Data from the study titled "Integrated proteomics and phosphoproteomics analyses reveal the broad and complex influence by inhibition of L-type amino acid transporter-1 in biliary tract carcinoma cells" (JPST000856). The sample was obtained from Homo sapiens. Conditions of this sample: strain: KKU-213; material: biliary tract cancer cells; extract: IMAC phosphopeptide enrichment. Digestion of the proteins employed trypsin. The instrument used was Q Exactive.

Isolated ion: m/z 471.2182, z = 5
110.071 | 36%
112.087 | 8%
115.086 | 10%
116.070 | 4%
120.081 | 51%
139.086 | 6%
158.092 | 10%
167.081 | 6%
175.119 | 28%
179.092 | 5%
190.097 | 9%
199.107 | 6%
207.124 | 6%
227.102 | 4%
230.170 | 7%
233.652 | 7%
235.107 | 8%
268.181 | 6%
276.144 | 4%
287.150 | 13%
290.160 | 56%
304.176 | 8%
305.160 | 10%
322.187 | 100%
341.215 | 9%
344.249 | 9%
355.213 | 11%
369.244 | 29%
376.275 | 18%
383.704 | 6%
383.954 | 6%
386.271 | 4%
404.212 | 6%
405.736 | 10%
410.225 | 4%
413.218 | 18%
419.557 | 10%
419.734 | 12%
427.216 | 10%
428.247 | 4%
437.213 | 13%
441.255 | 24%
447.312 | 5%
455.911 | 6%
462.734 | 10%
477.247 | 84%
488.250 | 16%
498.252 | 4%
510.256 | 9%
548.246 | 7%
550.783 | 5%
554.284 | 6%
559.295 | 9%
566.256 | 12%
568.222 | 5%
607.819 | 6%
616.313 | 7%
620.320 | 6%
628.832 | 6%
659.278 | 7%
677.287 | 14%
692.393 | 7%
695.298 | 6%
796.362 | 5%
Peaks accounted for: 175.119 y1+ | 322.187 y2+ | 437.213 y3+ | 566.256 y4+ | 695.298 y5+ | 386.271 b1+ | 355.213 b4++ | 419.734 b5++ | 477.247 b6++ | 550.783 b7++ | 628.832 b8++ | 419.557 b8+++ | 158.092 y1-NH3+ | 304.176 y2-H2O+ | 305.160 y2-NH3+ | 548.246 y4-H2O+ | 677.287 y5-H2O+ | 233.652 b2-NH3++ | 692.393 b4-NH3+ | 620.320 b8-NH3++ | 199.107 internal-PE-CO | 227.102 internal-PE | 568.222 internal-PPEED | 110.071 H immonium | 112.087 R-NH3 immonium | 120.081 F immonium | 230.170 cleaved tag
Suggested sequence: (tmt)-RPPEEDFRHS(ph)PEEDFR
ID confidence: very high, 99%
Modifications: a TMT 6/10/11-plex tag on the N-terminus and phosphorylation on S10
Formula: C96[13C]4H148N28[15N]O35P
Monoisotopic mass: 2351.0535 Da
Explained intensity: 56%
Bonds covered: 11 of 15
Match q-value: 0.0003
Protein: RNA-binding protein 12B (RBM12B, Q8IXT5)
Residues: 701-716
Protein's organism: Homo sapiens
Precursor neutral mass: 2351.055 Da